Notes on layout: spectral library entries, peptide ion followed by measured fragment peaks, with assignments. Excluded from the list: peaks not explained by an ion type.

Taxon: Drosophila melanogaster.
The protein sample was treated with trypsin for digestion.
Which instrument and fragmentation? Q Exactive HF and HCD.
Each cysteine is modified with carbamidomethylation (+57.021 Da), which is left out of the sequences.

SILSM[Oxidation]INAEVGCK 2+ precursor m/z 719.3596
129.103	330	y(1)-H2O
130.086	59	y(1)-NH3
147.113	193	y(1)
173.129	999	a(2)
201.124	726	b(2)
235.076	80	int SM[Oxidation]
299.172	248	int INA
307.145	77	y(2)
348.157	176	int LSM[Oxidation]
364.163	291	y(3)
463.234	241	y(4)
592.278	100	y(5)
663.312	77	y(6)
777.364	363	y(7)
890.443	262	y(8)
1060.512	376	y(10)-CH4SO
1124.510	207	y(10)
How sure: 99%